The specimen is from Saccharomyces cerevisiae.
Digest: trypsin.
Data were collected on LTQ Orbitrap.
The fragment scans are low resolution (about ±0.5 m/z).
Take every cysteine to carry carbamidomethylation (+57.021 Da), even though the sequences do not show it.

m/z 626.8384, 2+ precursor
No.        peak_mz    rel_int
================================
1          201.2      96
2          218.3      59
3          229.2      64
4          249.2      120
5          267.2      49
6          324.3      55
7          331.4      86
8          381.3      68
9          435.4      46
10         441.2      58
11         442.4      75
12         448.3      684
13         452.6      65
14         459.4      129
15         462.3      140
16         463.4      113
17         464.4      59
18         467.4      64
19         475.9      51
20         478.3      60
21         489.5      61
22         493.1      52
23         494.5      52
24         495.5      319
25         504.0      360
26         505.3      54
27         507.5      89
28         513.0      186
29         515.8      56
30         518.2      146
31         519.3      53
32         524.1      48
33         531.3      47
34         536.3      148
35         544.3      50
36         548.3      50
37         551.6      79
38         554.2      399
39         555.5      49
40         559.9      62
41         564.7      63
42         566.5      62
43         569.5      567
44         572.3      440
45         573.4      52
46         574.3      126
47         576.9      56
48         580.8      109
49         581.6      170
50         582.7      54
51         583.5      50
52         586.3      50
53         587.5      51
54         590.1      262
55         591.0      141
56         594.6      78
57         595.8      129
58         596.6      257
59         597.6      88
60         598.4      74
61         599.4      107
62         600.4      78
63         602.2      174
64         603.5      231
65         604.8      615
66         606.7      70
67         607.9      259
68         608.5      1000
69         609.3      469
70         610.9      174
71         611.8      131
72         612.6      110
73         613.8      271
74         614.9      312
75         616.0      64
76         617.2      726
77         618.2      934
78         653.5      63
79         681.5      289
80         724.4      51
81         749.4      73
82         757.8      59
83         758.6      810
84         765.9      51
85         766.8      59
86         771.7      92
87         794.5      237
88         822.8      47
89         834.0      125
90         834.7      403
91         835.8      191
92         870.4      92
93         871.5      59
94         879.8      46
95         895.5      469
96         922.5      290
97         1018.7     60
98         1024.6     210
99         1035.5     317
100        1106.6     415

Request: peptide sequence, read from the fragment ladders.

A precursor at m/z 626.8384 with charge 2+ means a neutral mass of 1251.662 Da.

The y ladder begins at 19.018 (water plus a proton) and is read from the C-terminus:
y2 218.3: +199.3 = a gap, perhaps A + K/Q
y3 331.4: +113.1 = L/I
y4 459.4: +128.0 = K/Q
y5 572.3: +112.9 = L/I
y6 758.6: +186.3 = W
y7 895.5: +136.9 = H
y8 1024.6: +129.1 = E
Intact peptide (MH+) less the final y ion: 228.1 = a gap, perhaps D + L/I, or E + V, or M + P, or N + N

Stepping through the b ions from the N-terminus, beginning from a proton (1.007):
b2 229.2: +228.2 = a gap, perhaps D + L/I, or E + V, or M + P, or N + N
b4 495.5: +266.3 = a gap, perhaps E + H
b5 681.5: +186.0 = W
b6 794.5: +113.0 = L/I
b7 922.5: +128.0 = K/Q
b8 1035.5: +113.0 = L/I
b9 1106.6: +71.1 = A
The last b ion falls 128.1 short of MH+ minus water, which corresponds to K/Q

The steps fix [228.2]EHWL(K/Q)LA(K/Q), where a mass stands for residues that they leave open. L is written for L/I.

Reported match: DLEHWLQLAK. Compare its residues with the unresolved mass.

DL accounts for the 228.2 gap (calc. 228.111).
Its calculated mass is 1251.661 Da, and the precursor gives 1251.662.

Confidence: 0.99
Identified fragments:
y2+	218.3
y3+	331.4
y4+	459.4
y5+	572.3
y6+	758.6
y7+	895.5
y7++	448.3
y8+	1024.6
y8++	513.0
y9++	569.5
b2+	229.2
b4+	495.5
b5+	681.5
b6+	794.5
b7+	922.5
b8+	1035.5
b9+	1106.6
y4-NH3+	442.4
y5-NH3+	555.5
b8-NH3+	1018.7
a4+	467.4
a2+ or y2-NH3+	201.2
parent-H2O++	618.2
y5+ 13C	573.4